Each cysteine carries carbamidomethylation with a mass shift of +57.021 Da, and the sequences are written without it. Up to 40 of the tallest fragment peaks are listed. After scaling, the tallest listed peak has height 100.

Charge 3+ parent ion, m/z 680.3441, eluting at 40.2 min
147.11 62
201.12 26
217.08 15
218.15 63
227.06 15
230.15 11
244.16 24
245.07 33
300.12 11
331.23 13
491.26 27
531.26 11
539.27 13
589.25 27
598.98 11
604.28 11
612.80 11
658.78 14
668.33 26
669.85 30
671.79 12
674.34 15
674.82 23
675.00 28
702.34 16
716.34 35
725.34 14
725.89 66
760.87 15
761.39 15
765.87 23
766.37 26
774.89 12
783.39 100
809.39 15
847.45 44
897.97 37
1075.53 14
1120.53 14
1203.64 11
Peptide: [Formyl]-SETKDLLFRDDTVCLAK (likely, 75%) or S[Formyl]ETKDLLFRDDTVCLAK (unlikely, 15%)
Positional isomers that this scan does not fully resolve.
Protein: Serotransferrin (TF, P02787); Precursor neutral mass: 2038.010 Da
Assigned peaks for the leading candidate:
  147.11 y_1
  201.12 y_2-NH3
  217.08 a_2
  218.15 y_2
  227.06 b_2-H2O
  230.15 TK internal
  245.07 b_2
  331.23 y_3
  491.26 y_4
  539.27 y_9 2+
  589.25 b_5
  598.98 y_15 3+
  612.80 y_10 2+
  674.34 p-H2O 3+
  674.82 b_11 2+
  702.34 b_6
  716.34 b_12-H2O 2+
  725.34 b_12 2+
  725.89 y_12 2+
  765.87 b_13-H2O 2+
  766.37 b_13-NH3 2+
  774.89 b_13 2+
  783.39 y_13 2+
  847.45 y_14 2+
  897.97 y_15 2+

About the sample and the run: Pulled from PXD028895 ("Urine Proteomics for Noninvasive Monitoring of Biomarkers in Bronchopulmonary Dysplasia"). The material is from Homo sapiens. Sample conditions: material: urine; time: within 72 hours of birth; extract: MStern Blotting tryptic digest. The digest was prepared with trypsin. The peptide ions were fragmented by HCD; the mass spectrometer was Q Exactive.